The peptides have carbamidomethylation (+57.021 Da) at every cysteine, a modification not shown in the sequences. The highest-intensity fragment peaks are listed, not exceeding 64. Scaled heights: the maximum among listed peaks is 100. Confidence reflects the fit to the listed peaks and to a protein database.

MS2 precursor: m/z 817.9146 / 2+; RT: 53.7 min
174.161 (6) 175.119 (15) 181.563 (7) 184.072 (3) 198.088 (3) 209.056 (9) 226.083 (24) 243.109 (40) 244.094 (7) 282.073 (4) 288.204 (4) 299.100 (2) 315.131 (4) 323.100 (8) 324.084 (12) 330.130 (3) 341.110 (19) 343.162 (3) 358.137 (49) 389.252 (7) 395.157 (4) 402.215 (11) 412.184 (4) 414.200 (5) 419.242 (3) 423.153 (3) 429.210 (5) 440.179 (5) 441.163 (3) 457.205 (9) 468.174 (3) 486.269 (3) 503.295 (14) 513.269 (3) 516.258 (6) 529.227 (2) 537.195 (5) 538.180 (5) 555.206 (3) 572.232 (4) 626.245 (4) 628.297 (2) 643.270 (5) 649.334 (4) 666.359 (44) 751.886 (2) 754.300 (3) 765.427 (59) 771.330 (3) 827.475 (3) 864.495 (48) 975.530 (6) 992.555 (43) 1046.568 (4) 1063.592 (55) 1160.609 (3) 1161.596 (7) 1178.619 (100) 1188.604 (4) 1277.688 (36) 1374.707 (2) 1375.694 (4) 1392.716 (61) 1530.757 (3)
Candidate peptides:
1. NQDVDAQVVYNTLR (confident)
Mods: none; Calculated monoisotopic mass: 1633.8060 Da; Explained intensity: 86%; Cleavages seen: 12 of 13; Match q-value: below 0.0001; Observed mass: 1633.815 Da
Ion assignments:
175.119: y1
288.204: y2
389.252: y3
503.295: y4
666.359: y5
765.427: y6
864.495: y7
992.555: y8
1063.592: y9
1178.619: y10
1277.688: y11
1392.716: y12
243.109: b2
358.137: b3
457.205: b4
572.232: b5
643.270: b6
771.330: b7
486.269: y4-17
649.334: y5-17
975.530: y8-17
1046.568: y9-17
1160.609: y10-18
1161.596: y10-17
1374.707: y12-18
1375.694: y12-17
751.886: y13-18^2
226.083: b2-17
341.110: b3-17
440.179: b4-17
555.206: b5-17
626.245: b6-17
754.300: b7-17
429.210: a4
244.094: internal QD
315.131: internal DAQ
330.130: internal DVD
343.162: internal QDV
414.200: internal VDAQ

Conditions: Sample from Saccharomyces cerevisiae. Sample conditions: material: cells; medium: medium lacking leucine and uracil. The proteins were cleaved with trypsin. Which instrument and fragmentation? Orbitrap Eclipse and HCD.